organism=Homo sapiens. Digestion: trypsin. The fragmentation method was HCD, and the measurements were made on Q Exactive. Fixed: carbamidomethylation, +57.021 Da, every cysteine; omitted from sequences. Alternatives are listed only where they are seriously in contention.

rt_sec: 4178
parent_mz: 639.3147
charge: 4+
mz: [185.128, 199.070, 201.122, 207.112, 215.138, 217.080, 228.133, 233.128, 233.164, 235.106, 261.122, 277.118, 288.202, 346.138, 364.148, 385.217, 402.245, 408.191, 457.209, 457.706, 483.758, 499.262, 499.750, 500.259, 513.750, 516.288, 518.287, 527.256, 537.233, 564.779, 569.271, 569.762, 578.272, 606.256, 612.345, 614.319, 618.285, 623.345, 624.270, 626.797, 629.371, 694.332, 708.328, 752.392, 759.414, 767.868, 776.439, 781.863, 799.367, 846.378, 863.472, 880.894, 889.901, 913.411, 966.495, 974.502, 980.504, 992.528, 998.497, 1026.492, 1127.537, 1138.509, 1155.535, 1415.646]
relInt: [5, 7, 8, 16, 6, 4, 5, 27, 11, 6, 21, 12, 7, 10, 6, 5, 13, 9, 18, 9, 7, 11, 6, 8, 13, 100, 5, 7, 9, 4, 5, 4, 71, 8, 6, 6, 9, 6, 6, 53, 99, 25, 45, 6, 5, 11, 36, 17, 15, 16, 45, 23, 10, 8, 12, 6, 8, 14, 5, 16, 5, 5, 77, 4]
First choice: DTSTRTHNLEPYFESFINNLR
Confidence: 99%
Matched intensity: 83% | Bond coverage: 14 of 20 | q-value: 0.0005 | Protein match: Keratin, type II cytoskeletal 1 (KRT1, P04264) | Measured neutral mass: 2553.230 Da
Identified fragments: 516.288 = y4, 629.371 = y5, 1155.535 = b10, 578.272 = b10++, 626.797 = b11++, 863.472 = y7, 708.328 = b12++, 776.439 = y6, 233.128 = int. PY-CO, 880.894 = b15-H2O++, 261.122 = int. PY, 457.209 = b8++, 781.863 = b13++, 207.112 = int. SF-CO, 846.378 = b14++, 1026.492 = b9, 799.367 = b7, 402.245 = y3, 513.750 = b9++, 277.118 = int. FE, 499.262 = y4-NH3, 346.138 = int. FES-H2O, 889.901 = b15++, 618.285 = b11-NH3++, 408.191 = int. PYF, 537.233 = int. EPYF, 913.411 = b8, 288.202 = y2, 199.070 = b2-H2O, 974.502 = y8-H2O, 235.106 = int. SF, 364.148 = int. FES, 612.345 = y5-NH3, 228.133 = int. NL, 569.271 = b10-H2O++, 998.497 = a9, 1127.537 = a10, 385.217 = y3-NH3, 759.414 = y6-NH3, 1138.509 = b10-NH3, 1415.646 = b12, 217.080 = b2, 569.762 = b10-NH3++